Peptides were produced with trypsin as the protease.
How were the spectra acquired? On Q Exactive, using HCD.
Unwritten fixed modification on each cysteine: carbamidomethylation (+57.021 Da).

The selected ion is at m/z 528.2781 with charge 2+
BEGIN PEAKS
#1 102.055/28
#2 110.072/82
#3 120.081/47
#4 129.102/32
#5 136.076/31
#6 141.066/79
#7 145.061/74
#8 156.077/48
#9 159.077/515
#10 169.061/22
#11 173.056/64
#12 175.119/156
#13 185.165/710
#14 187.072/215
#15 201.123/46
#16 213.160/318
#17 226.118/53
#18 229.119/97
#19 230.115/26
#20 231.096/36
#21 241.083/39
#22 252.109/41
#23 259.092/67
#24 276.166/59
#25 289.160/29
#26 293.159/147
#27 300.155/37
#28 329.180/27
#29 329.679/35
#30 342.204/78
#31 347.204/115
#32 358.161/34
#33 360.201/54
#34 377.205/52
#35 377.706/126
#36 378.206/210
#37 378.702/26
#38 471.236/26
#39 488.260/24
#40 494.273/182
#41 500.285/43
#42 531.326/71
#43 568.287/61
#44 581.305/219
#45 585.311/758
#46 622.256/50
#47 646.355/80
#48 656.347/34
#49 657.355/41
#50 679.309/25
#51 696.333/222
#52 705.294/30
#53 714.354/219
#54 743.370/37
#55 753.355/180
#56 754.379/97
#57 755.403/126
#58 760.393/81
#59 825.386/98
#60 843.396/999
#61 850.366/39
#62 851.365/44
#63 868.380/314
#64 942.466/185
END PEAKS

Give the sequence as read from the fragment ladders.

Precursor m/z 528.2781, charge 2+, neutral mass 1054.542 Da.

y ions read from the C-terminal end; the starting point is water plus a proton (19.018):
y1 175.119: +156.101 = R
y2 289.160: +114.041 = N
y3 360.201: +71.041 = A
y4 488.260: +128.059 = Q
y5 585.311: +97.051 = P
y6 714.354: +129.043 = E
y7 843.396: +129.042 = E
y8 942.466: +99.070 = V
From the final y ion to the whole peptide (MH+): 113.08 = L/I

b series, N-terminal residue first, counted from a proton (1.007):
b2 213.160: +212.153 = a gap, perhaps L/I + V
b3 342.204: +129.044 = E

The peptide comes out as IVEEPQANR, calculated mass 1054.541 Da. Telling L from I takes more than these masses.

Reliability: 99%
Fragment assignments:
y7: 843.40
y5: 585.31
a2: 185.17
b2: 213.16
y6: 714.35
y8: 942.47
y1: 175.12
y5 2+: 293.16
y7-H2O: 825.39
int. VE: 229.12
b3: 342.20
int. EE: 259.09
y3: 360.20
int. PQ: 226.12
int. VE-CO: 201.12
int. EE-H2O: 241.08
int. EE-CO: 231.10
int. VEE: 358.16
y2: 289.16
imm E: 102.06
y4: 488.26
Probably co-isolated: HNGPTDTTNDGTVVR [z=3] - b2 252.11, y5 531.33, b6 622.26, y6 646.36, y7 760.39